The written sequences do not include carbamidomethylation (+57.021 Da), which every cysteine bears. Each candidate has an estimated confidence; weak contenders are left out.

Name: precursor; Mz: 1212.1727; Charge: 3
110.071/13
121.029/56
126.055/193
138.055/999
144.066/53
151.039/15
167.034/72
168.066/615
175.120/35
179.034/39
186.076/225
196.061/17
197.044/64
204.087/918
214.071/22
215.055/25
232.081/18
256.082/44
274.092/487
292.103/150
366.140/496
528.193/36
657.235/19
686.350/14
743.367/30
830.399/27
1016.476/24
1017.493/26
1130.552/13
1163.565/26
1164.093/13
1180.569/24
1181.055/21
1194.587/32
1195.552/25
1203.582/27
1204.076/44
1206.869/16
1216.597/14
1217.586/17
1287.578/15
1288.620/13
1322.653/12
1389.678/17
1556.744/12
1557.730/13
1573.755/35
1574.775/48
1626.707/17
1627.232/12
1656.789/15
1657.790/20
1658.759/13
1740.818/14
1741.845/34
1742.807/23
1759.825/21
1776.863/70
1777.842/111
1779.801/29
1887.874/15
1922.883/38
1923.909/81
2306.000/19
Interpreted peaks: y1 +R (175.120), y6 (686.350), y7 +G (743.367), y8 +S (830.399), y9 +W (1016.476), y11 +SL (1216.597), oxonium HexNAc fragment (138.055), oxonium HexNAc fragment (144.066), oxonium HexNAc-2H2O (168.066), oxonium HexNAc-H2O (186.076), oxonium HexNAc (204.087), oxonium NeuAc-H2O (274.092), oxonium NeuAc (292.103), oxonium HexHexNAc (366.140), oxonium Hex2HexNAc (528.193), oxonium HexHexNAcNeuAc (657.235), Y0 (1573.755), Y1 (1776.863), Y1+Fuc (1922.883)
Best candidate: N(+2059.73)ATASLWSGPGLEDR via the M+1 peak 90%
Mods: an N-glycan of composition HexNAc4Hex5Fuc1NeuAc1 on N1 | Formula: C146H233N25O81 | Cleavages seen: 6 of 14 | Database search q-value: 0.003 | Organism: Homo sapiens | Neutral mass: 3633.496 Da (M+1 peak)

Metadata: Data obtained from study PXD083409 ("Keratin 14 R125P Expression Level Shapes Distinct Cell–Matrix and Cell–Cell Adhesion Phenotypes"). The material is from Homo sapiens. Experimental condition: material: integrin adhesion complexes from keratinocytes; time: 72 h culture; extract: DTBP-crosslinked integrin adhesion complex isolation, in-gel trypsin digestion. Proteolysis was carried out with trypsin. Instrument = Q Exactive HF.